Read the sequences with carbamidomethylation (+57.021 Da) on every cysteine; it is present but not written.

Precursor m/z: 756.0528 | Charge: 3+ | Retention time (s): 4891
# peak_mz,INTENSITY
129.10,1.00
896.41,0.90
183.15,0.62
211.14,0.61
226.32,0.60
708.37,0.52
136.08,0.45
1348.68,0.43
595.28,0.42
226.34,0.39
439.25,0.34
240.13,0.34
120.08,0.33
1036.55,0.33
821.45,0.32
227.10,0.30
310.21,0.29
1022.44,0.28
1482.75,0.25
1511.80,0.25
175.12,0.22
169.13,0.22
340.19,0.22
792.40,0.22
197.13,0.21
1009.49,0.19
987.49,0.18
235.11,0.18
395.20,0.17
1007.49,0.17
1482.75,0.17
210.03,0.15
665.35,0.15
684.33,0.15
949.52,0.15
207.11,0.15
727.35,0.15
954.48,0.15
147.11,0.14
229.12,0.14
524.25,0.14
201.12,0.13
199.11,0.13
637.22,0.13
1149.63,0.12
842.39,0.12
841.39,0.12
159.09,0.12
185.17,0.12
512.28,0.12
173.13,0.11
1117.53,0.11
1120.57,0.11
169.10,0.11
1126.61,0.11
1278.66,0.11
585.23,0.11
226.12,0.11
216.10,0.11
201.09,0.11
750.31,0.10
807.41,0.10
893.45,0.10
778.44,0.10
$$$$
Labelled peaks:
  136.08 imm(Y)
  175.12 y1
  240.13 b2-H2O
  395.20 y3
  524.25 y4
  595.28 y5
  708.37 y6
  727.35 b6-H2O
  821.45 y7
  949.52 y8
  1036.55 y9
  1117.53 b9
  1149.63 y10
  1278.66 y11
Putative peptide: EKQDMLDKEISQLIAEGYR
ID confidence: almost certain, 99%
Calculated mass: 2265.1311 Da; Matched intensity: 23%; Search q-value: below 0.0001; Residues the ladder does not order: E1-K8, G17-Y18
Probable co-eluting peptide: YASICQQNGIVPIVEPEILPDGDHDLK/4 at m/z 755.88, with y1 147.11, b2 235.11, y4 512.28, y6 684.33, y8 896.41, y9 1009.49, b9 1022.44, y12 1348.68

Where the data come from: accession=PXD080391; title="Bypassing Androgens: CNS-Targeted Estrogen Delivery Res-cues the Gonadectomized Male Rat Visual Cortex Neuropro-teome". In terms of species, the sample is from Rattus norvegicus. Experimental condition: strain: Brown Norway; material: visual cortex. For digestion, trypsin was used. Acquisition instrument: Orbitrap Exploris 480.